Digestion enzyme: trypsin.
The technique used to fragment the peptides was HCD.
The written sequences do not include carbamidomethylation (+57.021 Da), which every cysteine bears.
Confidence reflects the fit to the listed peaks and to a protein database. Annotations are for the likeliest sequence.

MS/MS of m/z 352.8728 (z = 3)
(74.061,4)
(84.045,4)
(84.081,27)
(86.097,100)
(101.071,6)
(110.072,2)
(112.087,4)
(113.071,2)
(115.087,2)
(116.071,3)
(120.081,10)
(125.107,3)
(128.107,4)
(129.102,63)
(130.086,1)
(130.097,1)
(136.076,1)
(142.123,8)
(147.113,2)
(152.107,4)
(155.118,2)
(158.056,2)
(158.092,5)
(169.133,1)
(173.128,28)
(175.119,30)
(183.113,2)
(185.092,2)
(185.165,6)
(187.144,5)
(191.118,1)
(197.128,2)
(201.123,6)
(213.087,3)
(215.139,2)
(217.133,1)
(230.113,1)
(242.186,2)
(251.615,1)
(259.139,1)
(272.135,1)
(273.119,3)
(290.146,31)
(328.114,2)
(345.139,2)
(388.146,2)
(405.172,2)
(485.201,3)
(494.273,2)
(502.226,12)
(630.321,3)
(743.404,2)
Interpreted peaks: 175.119 (y1+), 290.146 (y2+), 405.172 (y3+), 502.226 (y4+), 251.615 (y4++), 630.321 (y5+), 743.404 (y6+), 215.139 (b2+), 158.092 (y1-NH3+), 272.135 (y2-H2O+), 273.119 (y2-NH3+), 388.146 (y3-NH3+), 485.201 (y4-NH3+), 197.128 (b2-H2O+), 187.144 (a2+), 173.128 (int TV-CO), 183.113 (int TV-H2O), 185.092 (int PD-CO), 201.123 (int TV), 213.087 (int PD), 242.186 (int LK), 328.114 (int PDD), 74.061 (imm(T)), 84.081 (imm(K-NH3)), 86.097 (imm(L/I)), 112.087 (imm(R-NH3))
Candidates, best first:
#1 LTVLKPDDR | 0.99
Chemical formula: C46H81N13O15
Theoretical neutral mass: 1055.5975 Da
Precursor error: -0.9 ppm
Share of listed intensity explained: 68%
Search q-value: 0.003
Neutral mass: 1055.597 Da
Specificity: one end was not made by the enzyme
Order not shown by the fragments: L1-T2